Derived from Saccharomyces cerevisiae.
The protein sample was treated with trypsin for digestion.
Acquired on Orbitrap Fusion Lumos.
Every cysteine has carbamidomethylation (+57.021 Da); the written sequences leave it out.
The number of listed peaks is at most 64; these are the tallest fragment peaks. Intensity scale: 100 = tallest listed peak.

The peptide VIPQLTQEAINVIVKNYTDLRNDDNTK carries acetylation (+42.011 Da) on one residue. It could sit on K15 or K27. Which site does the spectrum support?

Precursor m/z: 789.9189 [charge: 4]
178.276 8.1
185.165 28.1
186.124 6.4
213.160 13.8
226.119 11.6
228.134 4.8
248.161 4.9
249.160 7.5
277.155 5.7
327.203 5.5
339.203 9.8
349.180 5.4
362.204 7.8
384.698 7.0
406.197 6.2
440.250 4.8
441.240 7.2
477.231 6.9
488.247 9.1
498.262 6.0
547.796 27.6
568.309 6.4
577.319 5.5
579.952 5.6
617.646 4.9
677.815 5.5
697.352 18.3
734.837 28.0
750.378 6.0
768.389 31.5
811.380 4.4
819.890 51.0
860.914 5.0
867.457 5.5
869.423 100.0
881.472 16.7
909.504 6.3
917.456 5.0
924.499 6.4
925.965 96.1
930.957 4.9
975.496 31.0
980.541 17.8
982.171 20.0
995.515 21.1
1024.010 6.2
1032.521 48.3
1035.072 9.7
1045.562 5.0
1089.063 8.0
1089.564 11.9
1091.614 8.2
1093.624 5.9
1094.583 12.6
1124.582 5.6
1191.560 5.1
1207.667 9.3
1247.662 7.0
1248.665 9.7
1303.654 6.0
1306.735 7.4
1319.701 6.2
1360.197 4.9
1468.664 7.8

K15 accounts for y3 at 362.204, y8^2 at 488.247 and y12^2 at 734.837, which K27 cannot do. Assigned site K15: VIPQLTQEAINVIVK[Acetyl]NYTDLRNDDNTK.

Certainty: 90%
Peak annotations:
mz,ion
248.161,y2
362.204,y3
477.231,y4
488.247,y8^2
1191.560,y10
677.815,y11^2
1468.664,y12
734.837,y12^2
819.890,y13^2
869.423,y14^2
579.952,y14^3
925.965,y15^2
617.646,y15^3
1032.521,y17^2
1089.063,y18^2
1124.582,y19^2
1303.654,y22^2
1360.197,y23^2
982.171,y25^3
213.160,b2
909.504,b8
980.541,b9
1093.624,b10
1207.667,b11
1306.735,b12
811.380,y13-NH3^2
860.914,y14-NH3^2
917.456,y15-NH3^2
1024.010,y17-NH3^2
185.165,a2
226.119,int PQ
228.134,int IN
327.203,int INV
339.203,int IPQ
440.250,int PQLT
568.309,int PQLTQ
697.352,int PQLTQE
1089.564,y18^2 M+1